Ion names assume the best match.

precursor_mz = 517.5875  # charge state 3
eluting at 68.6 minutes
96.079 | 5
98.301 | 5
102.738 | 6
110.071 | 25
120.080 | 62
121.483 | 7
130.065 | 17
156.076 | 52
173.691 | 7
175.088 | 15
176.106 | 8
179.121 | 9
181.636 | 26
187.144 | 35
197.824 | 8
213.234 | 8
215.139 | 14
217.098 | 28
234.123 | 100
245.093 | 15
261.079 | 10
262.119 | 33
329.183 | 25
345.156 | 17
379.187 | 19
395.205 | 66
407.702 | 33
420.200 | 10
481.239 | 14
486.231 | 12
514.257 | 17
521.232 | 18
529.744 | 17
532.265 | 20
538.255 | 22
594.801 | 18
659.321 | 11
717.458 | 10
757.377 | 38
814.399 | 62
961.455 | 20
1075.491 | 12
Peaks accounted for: 156.076 is y1+ +H, 395.205 is y4+ +PAA, 532.265 is y5+ +H, 757.377 is y7+ +PQ, 379.187 is y7++, 814.399 is y8+ +G, 407.702 is y8++, 961.455 is y9+ +F, 481.239 is y9++, 538.255 is y10++ +N, 594.801 is y11++ +L, 262.119 is b2+ +NF, 529.744 is y10-NH3++, 245.093 is b2-NH3+, 345.156 is b3-H2O+, 234.123 is a2+, 187.144 is int(TL-CO), 215.139 is int(TL), 329.183 is int(TLN), 420.200 is int(GPQH), 110.071 is Imm-H, 120.080 is Imm-F
Peptide call: NFTLNFGPQHPAAH (99%)
Mods: none | Calculated mass: 1549.7426 Da | Precursor error: -1.2 ppm | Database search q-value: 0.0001 | Neutral mass: 1549.741 Da | Specificity: one end was not made by the enzyme | Order not shown by the fragments: N1-F2, P8-Q9, P11-A13

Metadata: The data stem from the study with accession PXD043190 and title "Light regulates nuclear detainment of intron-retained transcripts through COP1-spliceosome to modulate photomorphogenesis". Sample from Arabidopsis thaliana. Recorded for this sample: genotype: DCS1 overexpression (YFP tag); treatment: immunoprecipitation bait DCS1 (YFP tag). Enzymatic digestion was performed using trypsin. Note that the data were acquired on Orbitrap Fusion with HCD fragmentation.